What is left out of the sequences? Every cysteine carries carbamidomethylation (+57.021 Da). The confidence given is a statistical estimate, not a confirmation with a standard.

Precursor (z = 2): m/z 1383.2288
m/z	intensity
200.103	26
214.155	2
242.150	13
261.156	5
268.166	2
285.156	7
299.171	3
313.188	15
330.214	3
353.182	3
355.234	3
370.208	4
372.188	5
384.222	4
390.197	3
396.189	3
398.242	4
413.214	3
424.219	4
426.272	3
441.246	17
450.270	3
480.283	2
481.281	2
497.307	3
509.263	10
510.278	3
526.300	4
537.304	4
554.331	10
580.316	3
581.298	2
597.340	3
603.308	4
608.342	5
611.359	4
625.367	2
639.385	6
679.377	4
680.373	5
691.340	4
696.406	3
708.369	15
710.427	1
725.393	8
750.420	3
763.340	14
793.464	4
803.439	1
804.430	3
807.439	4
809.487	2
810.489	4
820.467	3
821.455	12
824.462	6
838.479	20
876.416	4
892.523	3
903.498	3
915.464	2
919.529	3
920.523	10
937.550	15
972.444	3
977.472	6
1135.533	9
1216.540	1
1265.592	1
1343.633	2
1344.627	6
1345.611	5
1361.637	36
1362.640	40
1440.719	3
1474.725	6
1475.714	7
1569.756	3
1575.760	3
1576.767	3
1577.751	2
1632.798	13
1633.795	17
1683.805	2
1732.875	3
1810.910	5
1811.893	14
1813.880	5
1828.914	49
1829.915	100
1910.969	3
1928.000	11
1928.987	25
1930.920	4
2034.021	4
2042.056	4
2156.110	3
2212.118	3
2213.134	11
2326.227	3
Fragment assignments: 1829.92 (y(17) 13C); 1828.91 (y(17)); 1362.64 (y(12) 13C); 1361.64 (y(12)); 200.10 (b(2)); 838.48 (b(8)); 1633.80 (y(15) 13C); 441.25 (b(4)); 937.55 (b(9)); 708.37 (b(7)-NH3); 313.19 (b(3)); 1811.89 (y(17)-NH3); 763.34 (y(6)); 242.15 (internal-QI); 1632.80 (y(15)); 821.46 (b(8)-NH3); 1928.00 (y(18)); 920.52 (b(9)-NH3); 554.33 (b(5)); 1135.53 (y(10)); 725.39 (b(7)); 285.16 (internal-IGN); 1474.73 (y(13)); 977.47 (y(8)); 1344.63 (y(12)-NH3); 261.16 (y(2)); 1810.91 (y(17)-H2O); 372.19 (y(3)-H2O); 876.42 (y(7)); 537.30 (b(5)-NH3); 603.31 (y(5)); 370.21 (internal-QIQ); 384.22 (internal-GNIV); 398.24 (internal-IGNI); 810.49 (a(8)); 424.22 (b(4)-NH3); 611.36 (b(6)); 1910.97 (y(18)-NH3); 355.23 (internal-IQI); 1576.77 (y(14) 13C); 2212.12 (y(21)); 413.21 (internal-QIGN); 1575.76 (y(14)); 299.17 (internal-QIG); 919.53 (b(9)-H2O); 820.47 (b(8)-H2O); 390.20 (y(3)); 214.16 (internal-QI-CO); 1343.63 (y(12)-H2O)
Best candidate: AQIQIGNIVPVGTLPEGTTICNVENK (confidence 0.99)
Molecular formula: C119H201N33O40S; Calculated monoisotopic mass: 2764.4429 Da; Mass error: +0.0 ppm; Intensity explained: 74%; Bond coverage: 19 of 25; Source protein: Large ribosomal subunit protein uL2 (rpl-8, Q9XVF7); Position in protein: 94-119; Precursor neutral mass: 2764.443 Da

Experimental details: Sample species: Caenorhabditis elegans. Conditions of this sample: material: whole animals, neuronal proteins labelled by TurboID; genotype: pan-neuronal pkc-1(A160E) gain of function; pan-neuronal TurboID; time: young adult; extract: streptavidin-enriched proteins, total peptides. Protein digestion was performed with trypsin. Measured on Q Exactive HF (HCD).